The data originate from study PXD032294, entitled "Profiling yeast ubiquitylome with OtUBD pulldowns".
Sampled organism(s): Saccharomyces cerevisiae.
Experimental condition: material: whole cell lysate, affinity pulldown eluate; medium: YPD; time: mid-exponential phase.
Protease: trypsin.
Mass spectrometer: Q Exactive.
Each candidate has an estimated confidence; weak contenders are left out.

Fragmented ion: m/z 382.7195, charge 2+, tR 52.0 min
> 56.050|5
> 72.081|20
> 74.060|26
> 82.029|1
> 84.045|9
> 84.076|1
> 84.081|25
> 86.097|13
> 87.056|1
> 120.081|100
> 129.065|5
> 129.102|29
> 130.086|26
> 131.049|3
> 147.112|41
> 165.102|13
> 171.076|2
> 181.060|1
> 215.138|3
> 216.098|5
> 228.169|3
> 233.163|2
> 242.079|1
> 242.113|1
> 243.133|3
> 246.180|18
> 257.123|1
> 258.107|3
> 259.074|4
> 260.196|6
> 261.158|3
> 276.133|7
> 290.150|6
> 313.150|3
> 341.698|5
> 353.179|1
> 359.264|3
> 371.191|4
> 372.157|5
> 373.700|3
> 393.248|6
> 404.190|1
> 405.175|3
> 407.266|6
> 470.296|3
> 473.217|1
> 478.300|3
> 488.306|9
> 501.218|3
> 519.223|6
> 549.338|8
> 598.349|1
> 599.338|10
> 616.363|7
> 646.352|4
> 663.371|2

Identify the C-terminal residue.
Lysine, K.

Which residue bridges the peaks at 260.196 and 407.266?
Peak-to-peak difference 147.070; matches phenylalanine (F), residue mass 147.068.

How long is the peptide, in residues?
It contains 7 residues.

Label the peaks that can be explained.
* 147.112 = y1 +K
* 260.196 = y2 +L
* 407.266 = y3 +F
* 478.300 = y4 +A
* 549.338 = y5 +A
* 216.098 = b2 +TN
* 129.102 = y1-18
* 130.086 = y1-17
* 646.352 = y6-17
* 74.060 = a1
* 233.163 = internal FL-28
* 257.123 = internal NAA
* 261.158 = internal FL
* 290.150 = internal AAF
* 404.190 = internal NAAF
* 84.081 = imm K-17
* 86.097 = imm L/I
* 87.056 = imm N
* 120.081 = imm F

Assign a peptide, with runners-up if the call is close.
  TNAAFLK (near certain)

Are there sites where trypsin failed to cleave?
Count: 0.

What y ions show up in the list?
y1, y2, y3, y4 and y5.

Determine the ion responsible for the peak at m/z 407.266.
mz=407.266; ion=y3; description=the last 3 residues (FLK), charge 1+

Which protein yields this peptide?
Vacuolar transporter chaperone 3 complex subunit 3 (VTC3, Q02725), residues 643 to 649.